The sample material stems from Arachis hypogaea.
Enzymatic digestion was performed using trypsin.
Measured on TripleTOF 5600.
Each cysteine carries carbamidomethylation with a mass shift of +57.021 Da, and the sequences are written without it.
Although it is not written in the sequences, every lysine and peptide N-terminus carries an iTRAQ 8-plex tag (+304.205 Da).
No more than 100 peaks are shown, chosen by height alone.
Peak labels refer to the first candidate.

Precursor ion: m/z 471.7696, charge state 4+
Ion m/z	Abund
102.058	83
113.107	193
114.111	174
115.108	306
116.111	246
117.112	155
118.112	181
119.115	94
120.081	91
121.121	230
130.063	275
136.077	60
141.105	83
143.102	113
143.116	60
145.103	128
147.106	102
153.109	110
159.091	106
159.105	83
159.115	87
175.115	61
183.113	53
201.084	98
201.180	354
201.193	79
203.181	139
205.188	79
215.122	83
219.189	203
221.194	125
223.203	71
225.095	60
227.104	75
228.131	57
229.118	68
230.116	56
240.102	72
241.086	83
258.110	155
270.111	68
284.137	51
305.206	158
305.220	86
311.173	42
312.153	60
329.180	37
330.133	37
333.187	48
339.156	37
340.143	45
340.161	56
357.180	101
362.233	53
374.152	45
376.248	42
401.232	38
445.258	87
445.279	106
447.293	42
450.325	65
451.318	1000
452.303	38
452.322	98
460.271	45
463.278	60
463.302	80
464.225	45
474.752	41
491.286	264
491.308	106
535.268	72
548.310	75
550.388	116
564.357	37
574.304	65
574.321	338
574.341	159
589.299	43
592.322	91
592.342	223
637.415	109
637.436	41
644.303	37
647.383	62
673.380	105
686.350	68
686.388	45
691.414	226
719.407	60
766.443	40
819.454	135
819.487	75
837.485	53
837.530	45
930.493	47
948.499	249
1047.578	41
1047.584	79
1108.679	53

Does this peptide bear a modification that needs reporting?
No, nothing to report.

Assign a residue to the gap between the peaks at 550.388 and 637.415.
Between the peaks lies a gap of 87.027, matching serine (S), for which the residue mass is 87.032.

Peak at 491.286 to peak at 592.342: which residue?
The two peaks differ by 101.056; this matches threonine (T), residue mass 101.048.

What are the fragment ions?
y1 +K 451.318, y2 +V 550.388, y3 +S 637.415, y4 +E 766.443, y5 +A 837.485, b1 +W 491.286, b2 +T 592.342, b3 +V 691.414, b4 +Q 819.454, b5 +E 948.499, b6 +V 1047.578, y5-H2O 819.487, y6-NH3 2+ 460.271, y7-H2O 1047.584, b2-H2O 574.321, b5-H2O 930.493, a1 463.302, internal-TVQ-H2O 311.173, internal-TVQ 329.180, imm W 159.091, reporter ion 113.107, reporter ion 114.111, reporter ion 115.108, reporter ion 116.111, reporter ion 117.112, reporter ion 118.112, reporter ion 119.115, reporter ion 121.121, y1 isotope 452.322

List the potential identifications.
WTVQEVAESVK (very high)

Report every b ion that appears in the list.
b1, b2, b3, b4, b5 and b6.

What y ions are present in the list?
y1, y2, y3, y4 and y5.

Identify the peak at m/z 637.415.
The ion at m/z 637.415 is y3, corresponding to the last 3 residues (SVK), charge 1+.

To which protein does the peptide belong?
Enoyl-[acyl-carrier-protein] reductase [NADH], chloroplastic (ENR1-3, D8KXZ8), residues 186 to 196 (shared; other genes: 3).